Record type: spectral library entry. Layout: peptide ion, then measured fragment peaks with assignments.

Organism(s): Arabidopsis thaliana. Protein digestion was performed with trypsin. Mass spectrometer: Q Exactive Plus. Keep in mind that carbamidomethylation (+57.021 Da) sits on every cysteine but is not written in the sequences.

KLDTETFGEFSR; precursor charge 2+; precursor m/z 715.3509
101.071 2.4
101.108 8.5 a1+
102.055 2.8 immonium E
104.053 11.0
106.049 2.5
110.072 6.7
120.081 11.8 immonium F
123.989 3.3
129.102 100.0
136.076 11.6
147.113 3.0
158.092 3.2 y1-NH3+
175.119 12.1 y1+
178.053 10.6
187.144 2.5
197.165 9.6
199.108 4.8
200.140 3.5
210.026 58.7
212.021 7.0
224.175 7.0 b2-H2O+
225.160 4.2 b2-NH3+
227.102 5.0
240.134 2.4
242.186 8.9 b2+
262.151 2.3 y2+
283.145 7.6
311.139 7.1
339.203 3.6 b3-H2O+
340.188 3.6 b3-NH3+
357.213 13.0 b3+
392.193 2.6 y3-NH3+
409.219 7.8 y3+
440.247 3.5 b4-H2O+
477.244 4.3
521.251 4.5
559.308 2.8 a5+
576.312 2.6
587.302 3.2 b5+
595.284 13.6 y5+
608.283 10.4
610.279 4.4
679.322 7.4
688.352 8.1 b6+
689.367 7.4
698.338 2.9
706.346 11.3 prec-H2O++
706.842 12.6 prec-NH3++
742.353 13.2 y6+
743.367 5.2
788.469 5.2
843.400 27.6 y7+
954.433 3.5 y8-H2O+
972.445 14.8 y8+
1021.487 2.6 b9+
1073.489 27.4 y9+
1117.585 6.3
1119.535 3.2
1170.509 4.8 y10-H2O+
1171.504 5.7 y10-H2O+ 13C
1188.518 57.4 y10+
1301.601 29.0 y11+
1311.574 2.6
1312.570 2.8
Certainty: firm, 99%

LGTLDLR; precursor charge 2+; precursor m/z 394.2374
69.071 3.1
70.066 5.0
71.086 2.1
72.081 11.9
74.061 5.5 immonium T
84.045 4.1
84.081 8.5
86.097 100.0 immonium L/I
88.040 2.0 immonium D
92.017 1.7
101.071 1.6
102.055 2.7
105.034 7.1
110.072 2.8
120.081 2.4
129.066 1.7
129.102 15.8
130.086 5.6
136.076 1.8
143.118 2.9 a2+
147.113 12.3
169.133 1.5
171.113 4.0 b2+
173.092 1.4
175.119 4.9 y1+
187.108 4.0
187.144 1.8 TL-CO internal
196.144 2.6
197.129 10.2 TL-H2O internal
201.124 2.0
210.026 1.4
214.155 3.4
215.139 13.7 TL internal
218.150 5.3
239.972 6.3
243.134 6.9
251.102 1.3
257.982 2.2
260.197 4.6
286.176 3.8
288.203 12.1 y2+
308.161 1.3
310.212 2.2
326.170 3.4
328.690 4.8 y6-H2O++
331.234 3.0
344.183 1.4
373.280 2.7
384.752 5.7
396.225 2.7
403.230 3.4 y3+
409.220 1.6
432.283 3.8
439.260 1.3
444.318 2.7
483.281 1.5
508.287 1.7
509.309 2.8
510.304 1.5
516.316 2.4 y4+
545.366 13.0
617.359 2.7 y5+
656.378 3.4 y6-H2O+
674.396 10.7
Certainty: good, 85%
Runners-up: TLVADLR [speculative, 5%]

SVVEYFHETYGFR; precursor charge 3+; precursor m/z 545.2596
114.091 8.7
120.080 16.4 immonium F
129.102 11.6
130.065 2.3
130.086 1.8
133.085 4.6
136.075 18.8 immonium Y
147.112 3.9
157.133 1.4
158.092 2.4 y1-NH3+
159.091 3.1
159.112 100.0 a2+
171.148 2.1
173.092 1.6
175.118 8.1 y1+
177.112 1.6
178.053 3.6
183.149 1.5
187.107 24.4 b2+
201.122 14.4 VE-CO internal
210.024 10.3
212.041 1.7
215.138 1.7
217.081 1.5
217.136 1.7
229.096 1.8
229.117 20.4 VE internal
245.131 1.4
247.106 1.8 TY-H2O internal
257.139 2.5 FH-CO internal
265.118 6.4 TY internal
267.108 2.3 HE internal
268.107 1.4
283.143 4.3
285.134 5.3 FH internal
286.175 1.5 b3+
293.112 3.4 EY internal
379.208 5.0 y3+
392.181 6.0 VEY internal
414.177 2.2 FHE internal
437.201 1.9
448.196 3.1 YFH internal
455.212 22.8 y7++
511.229 2.0
528.745 9.2 y8++
531.231 1.7
542.273 5.7 y4+
577.238 2.9 EYFH internal
593.260 1.4
610.277 11.0 y9++
643.316 15.1 y5+
648.314 1.5
665.791 10.1 y10-H2O++
674.800 5.9 y10++
706.305 1.6
724.333 12.0 y11++
754.344 2.1 y6-H2O+
772.358 25.2 y6+
777.353 1.4
909.232 1.8
909.415 27.3 y7+
1056.491 10.0 y8+
1058.480 1.6
1219.540 6.3 y9+
Certainty: firm, 99%

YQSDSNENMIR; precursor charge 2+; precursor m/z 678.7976
109.195 4.1
129.102 10.9
135.092 8.8
136.076 100.0 immonium Y
139.546 4.8
142.099 4.2
143.016 5.6
145.049 6.7
147.113 5.4
168.072 9.7
175.118 25.7 y1+
176.020 4.7
178.053 20.7
181.097 42.9
183.076 4.4
187.144 18.0
189.070 6.6
200.102 6.9
205.244 4.0
210.025 82.4
211.009 18.3
212.022 4.8
212.041 9.2
215.140 5.8
236.041 4.6
243.951 4.0
255.116 12.3
257.040 7.9
259.998 4.7
264.132 5.0 a2+
275.102 10.9 b2-NH3+
290.116 5.6
292.128 24.9 b2+
292.930 8.6
302.968 30.9
314.314 4.1
322.689 8.7
345.115 6.1
364.209 5.2
376.082 18.1
378.097 5.6
419.243 6.4 y3+
458.740 5.1
459.156 5.5
468.073 13.5
499.100 5.2
533.291 9.9 y4+
571.286 7.2
587.115 42.5
588.259 8.9 y10-H2O++
644.369 8.0
645.372 9.9
662.330 6.0 y5+
669.781 5.2 prec-H2O++
670.364 5.8
863.397 14.9 y7+
933.485 9.4
934.477 15.5
978.424 12.2 y8+
1012.505 7.3
1047.445 6.6 y9-H2O+
1065.460 95.0 y9+
1176.490 8.4 y10-NH3+
Certainty: firm, 99%